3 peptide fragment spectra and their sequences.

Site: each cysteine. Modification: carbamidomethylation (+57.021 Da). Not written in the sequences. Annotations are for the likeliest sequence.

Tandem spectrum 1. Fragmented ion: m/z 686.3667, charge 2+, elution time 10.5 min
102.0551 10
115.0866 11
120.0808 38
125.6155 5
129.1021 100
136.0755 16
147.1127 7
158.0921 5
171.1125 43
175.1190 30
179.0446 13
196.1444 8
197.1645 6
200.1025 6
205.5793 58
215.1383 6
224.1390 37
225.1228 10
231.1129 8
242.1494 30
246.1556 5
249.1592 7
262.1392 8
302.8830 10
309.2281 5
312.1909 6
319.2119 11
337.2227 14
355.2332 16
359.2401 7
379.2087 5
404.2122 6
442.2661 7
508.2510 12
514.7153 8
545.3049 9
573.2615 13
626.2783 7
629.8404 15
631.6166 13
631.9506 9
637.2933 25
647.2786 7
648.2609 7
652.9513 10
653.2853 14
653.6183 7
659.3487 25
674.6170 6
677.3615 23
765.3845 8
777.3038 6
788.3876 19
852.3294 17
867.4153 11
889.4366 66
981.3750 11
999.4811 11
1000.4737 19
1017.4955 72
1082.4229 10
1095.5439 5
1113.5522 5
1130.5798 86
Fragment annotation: {"y1 +R": 175.12, "y2 +A": 246.16, "y3 +L": 359.24, "y5 +GE": 545.30, "y6 +N": 659.35, "y7 +E": 788.39, "y8 +T": 889.44, "y9 +Q": 1017.50, "y10 +L": 1130.58, "y11++ +K": 629.84, "b2 +(ac)-AK": 242.15, "b3 +L": 355.23, "y1-NH3": 158.09, "y9-H2O": 999.48, "y9-NH3": 1000.47, "y10-NH3": 1113.55, "b2-H2O": 224.14, "b2-NH3": 225.12, "b3-H2O": 337.22, "b8-NH3": 867.42, "prec-H2O++": 677.36, "imm. E": 102.06}
Rank 1: (ac)-AKLQTENGELAR [highly likely, 95%]

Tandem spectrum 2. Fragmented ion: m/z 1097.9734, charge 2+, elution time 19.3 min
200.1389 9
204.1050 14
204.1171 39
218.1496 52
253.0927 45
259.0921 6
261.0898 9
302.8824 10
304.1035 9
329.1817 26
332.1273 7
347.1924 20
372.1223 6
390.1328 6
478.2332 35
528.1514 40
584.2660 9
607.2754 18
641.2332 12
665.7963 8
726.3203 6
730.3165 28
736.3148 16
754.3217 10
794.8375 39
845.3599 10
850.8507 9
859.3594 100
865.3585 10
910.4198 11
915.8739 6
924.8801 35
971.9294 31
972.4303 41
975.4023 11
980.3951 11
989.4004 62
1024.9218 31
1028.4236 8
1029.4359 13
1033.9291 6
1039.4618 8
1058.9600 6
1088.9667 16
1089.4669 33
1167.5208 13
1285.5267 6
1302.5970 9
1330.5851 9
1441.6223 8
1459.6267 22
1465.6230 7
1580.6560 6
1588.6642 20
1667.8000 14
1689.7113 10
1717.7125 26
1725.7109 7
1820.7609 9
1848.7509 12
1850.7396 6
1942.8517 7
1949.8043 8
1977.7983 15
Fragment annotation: {"y2 +AK": 218.15, "y3 +E": 347.19, "y4 +M": 478.23, "y5 +E": 607.28, "y6 +E": 736.31, "y7 +E": 865.36, "y8 +Y": 1028.42, "y10 +EQ": 1285.53, "y11 +R": 1441.62, "y13 +LL": 1667.80, "y15 +CD": 1942.85, "y15++": 971.93, "y16++ +D": 1029.44, "b2 +HD": 253.09, "b4 +CD": 528.15, "b5 +L": 641.23, "b6 +L": 754.32, "b7 +R": 910.42, "b8 +E": 1039.46, "b9 +Q": 1167.52, "b9++": 584.27, "b10 +Y": 1330.59, "b10++": 665.80, "b11 +E": 1459.63, "b11++": 730.32, "b12 +E": 1588.66, "b12++": 794.84, "b13 +E": 1717.71, "b13++": 859.36, "b14 +M": 1848.75, "b14++": 924.88, "b15 +E": 1977.80, "b15++": 989.40, "b16++ +A": 1024.92, "y2-H2O": 200.14, "y3-H2O": 329.18, "b13-NH3++": 850.85, "b14-H2O++": 915.87, "b15-H2O++": 980.40, "a6": 726.32, "a10": 1302.60, "a13": 1689.71, "a14": 1820.76, "a15": 1949.80, "prec-H2O++": 1088.97, "prec-NH3++": 1089.47, "int EE": 259.09, "int EM": 261.09, "int MEA": 332.13, "int EEM-H2O": 372.12, "int EEM": 390.13, "y15++ iso1": 972.43}
Rank 1: HDCDLLREQYEEEMEAK [almost certain, 99%]

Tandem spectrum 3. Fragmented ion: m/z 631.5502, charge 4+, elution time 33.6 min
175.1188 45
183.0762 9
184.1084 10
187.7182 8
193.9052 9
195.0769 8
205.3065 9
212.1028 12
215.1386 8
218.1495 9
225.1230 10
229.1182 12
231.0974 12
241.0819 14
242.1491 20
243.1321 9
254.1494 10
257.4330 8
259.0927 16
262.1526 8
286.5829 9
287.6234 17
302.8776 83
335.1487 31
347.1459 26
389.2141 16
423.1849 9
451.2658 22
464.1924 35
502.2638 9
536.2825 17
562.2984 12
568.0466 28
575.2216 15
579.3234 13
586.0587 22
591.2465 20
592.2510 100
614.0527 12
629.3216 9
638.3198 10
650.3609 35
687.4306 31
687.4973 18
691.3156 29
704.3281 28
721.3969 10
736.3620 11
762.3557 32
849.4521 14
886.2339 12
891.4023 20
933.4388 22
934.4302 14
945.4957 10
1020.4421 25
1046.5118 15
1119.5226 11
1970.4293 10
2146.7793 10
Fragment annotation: {"y1 +R": 175.12, "y2 +C": 335.15, "y3 +E": 464.19, "y4 +Q": 592.25, "y5 +V": 691.32, "y6 +A": 762.36, "y7 +E": 891.40, "y8 +E": 1020.44, "y9 +V": 1119.52, "b5": 591.25, "b6 +L": 704.33, "b8 +TQ": 933.44, "b9 +L": 1046.51, "b11++ +QT": 638.32, "y4-NH3": 575.22, "y4-H2O++": 287.62, "b11-H2O++": 629.32, "int LT": 215.14, "int DL": 229.12, "int TE": 231.10, "int EE-H2O": 241.08, "int QL": 242.15, "int EE": 259.09}
Rank 1: KMESDLTQLQTEVEEAVQECR [almost certain, 99%]

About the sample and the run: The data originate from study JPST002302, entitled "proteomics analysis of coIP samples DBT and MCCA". The biological material was derived from Mus musculus. Experimental condition: treatment: IgG control pull-down. The peptides come from proteins digested with trypsin. For these measurements the instrument was Q Exactive and fragmentation was done by HCD.